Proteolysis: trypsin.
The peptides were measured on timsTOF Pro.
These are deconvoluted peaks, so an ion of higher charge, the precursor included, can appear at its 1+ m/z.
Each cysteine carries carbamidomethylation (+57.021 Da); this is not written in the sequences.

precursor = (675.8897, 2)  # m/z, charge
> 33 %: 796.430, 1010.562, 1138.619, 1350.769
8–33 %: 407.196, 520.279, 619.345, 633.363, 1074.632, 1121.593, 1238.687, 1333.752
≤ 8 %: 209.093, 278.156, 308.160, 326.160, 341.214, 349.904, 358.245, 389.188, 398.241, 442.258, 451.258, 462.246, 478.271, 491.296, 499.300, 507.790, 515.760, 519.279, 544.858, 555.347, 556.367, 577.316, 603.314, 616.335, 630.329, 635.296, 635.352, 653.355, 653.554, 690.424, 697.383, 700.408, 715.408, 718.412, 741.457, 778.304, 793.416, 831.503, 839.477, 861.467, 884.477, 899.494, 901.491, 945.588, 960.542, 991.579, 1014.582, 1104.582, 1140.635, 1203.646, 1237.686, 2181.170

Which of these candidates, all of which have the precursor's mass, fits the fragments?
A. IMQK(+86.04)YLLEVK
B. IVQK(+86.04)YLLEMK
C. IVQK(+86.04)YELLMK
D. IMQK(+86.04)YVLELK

Best fit: B

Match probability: 90%
Interpreted peaks: y2 (278.156) | b3 (341.214) | y3-H2O (389.188) | y3 (407.196) | internal-YLLE (519.279) | y4 (520.279) | b4 (555.347) | y5-NH3 (616.335) | y9++ (619.345) | y5 (633.363) | b5-H2O (700.408) | b5 (718.412) | y6 (796.430) | b6 (831.503) | y7 (1010.562) | y8-NH3 (1121.593) | y8 (1138.619) | y9 (1237.686) | p (1350.769)